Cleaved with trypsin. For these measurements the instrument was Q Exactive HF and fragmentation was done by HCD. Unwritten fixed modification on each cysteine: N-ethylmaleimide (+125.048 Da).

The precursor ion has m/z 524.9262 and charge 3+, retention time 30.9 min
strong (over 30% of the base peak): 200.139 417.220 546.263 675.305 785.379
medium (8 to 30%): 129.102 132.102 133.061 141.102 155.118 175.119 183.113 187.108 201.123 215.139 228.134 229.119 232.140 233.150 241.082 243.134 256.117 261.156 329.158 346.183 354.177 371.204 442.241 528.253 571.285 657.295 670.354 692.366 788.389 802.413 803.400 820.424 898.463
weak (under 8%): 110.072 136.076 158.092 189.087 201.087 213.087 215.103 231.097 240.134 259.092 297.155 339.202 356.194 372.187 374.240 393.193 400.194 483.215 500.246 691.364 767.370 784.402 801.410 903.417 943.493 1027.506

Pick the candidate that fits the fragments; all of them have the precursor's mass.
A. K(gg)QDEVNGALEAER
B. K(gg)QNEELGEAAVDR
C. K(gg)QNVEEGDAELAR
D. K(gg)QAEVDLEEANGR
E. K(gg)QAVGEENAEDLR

Answer: D
Per candidate, the matched b and y ions number 2 for A, 2 for B, 2 for C, 16 for D and 3 for E.

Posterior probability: 99%
Annotated peaks: 158.092 y1-NH3 | 175.119 y1 | 187.108 internal-VD-CO | 201.087 internal-AE | 201.123 internal-EV-CO | 215.103 internal-VD | 215.139 internal-LE-CO | 229.119 internal-EV | 231.097 internal-EE-CO | 232.140 y2 | 241.082 internal-EE-H2O | 243.134 internal-LE | 259.092 internal-EE | 329.158 y3-NH3 | 346.183 y3 | 354.177 b2-NH3 | 371.204 b2 | 393.193 b6++ | 400.194 y4-NH3 | 417.220 y4 | 442.241 b3 | 528.253 y5-H2O | 546.263 y5 | 571.285 b4 | 657.295 y6-H2O | 670.354 b5 | 675.305 y6 | 767.370 b6-H2O | 785.379 b6 | 788.389 y7 | 898.463 b7 | 903.417 y8 | 1027.506 b8